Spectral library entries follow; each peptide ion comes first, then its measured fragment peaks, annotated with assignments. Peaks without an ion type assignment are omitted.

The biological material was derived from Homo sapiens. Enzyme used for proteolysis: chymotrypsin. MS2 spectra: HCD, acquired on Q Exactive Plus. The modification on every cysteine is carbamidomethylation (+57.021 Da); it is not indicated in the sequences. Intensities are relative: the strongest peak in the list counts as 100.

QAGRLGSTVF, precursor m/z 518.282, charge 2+
1) mass=101.071;height=9 [a1]
2) mass=120.081;height=84 [immonium F]
3) mass=166.086;height=100 [y1]
4) mass=172.108;height=10 [a2]
5) mass=173.129;height=8 [internal TV-CO]
6) mass=182.093;height=5 [b2-H2O]
7) mass=200.103;height=5 [b2]
8) mass=201.123;height=6 [internal TV]
9) mass=265.154;height=17 [y2]
10) mass=283.655;height=4 [b6-NH3++]
11) mass=377.203;height=45 [b8-H2O++]
12) mass=386.209;height=9 [b8++]
13) mass=396.200;height=5 [b4-NH3]
14) mass=426.736;height=27 [b9-H2O++]
15) mass=435.743;height=5 [b9++]
16) mass=509.276;height=80 [parent-H2O++]
17) mass=566.303;height=18 [b6-NH3]
18) mass=583.328;height=3 [b6]
19) mass=653.333;height=8 [b7-NH3]
20) mass=670.360;height=5 [b7]
21) mass=743.415;height=10 [a8]
22) mass=753.397;height=35 [b8-H2O]
23) mass=754.384;height=53 [b8-NH3]
24) mass=771.409;height=45 [b8]
25) mass=836.459;height=22 [y8]
26) mass=842.481;height=26 [a9]
27) mass=852.472;height=6 [b9-H2O]
28) mass=853.451;height=23 [b9-NH3]
29) mass=870.476;height=27 [b9]
30) mass=907.500;height=9 [y9]
Certainty: 0.99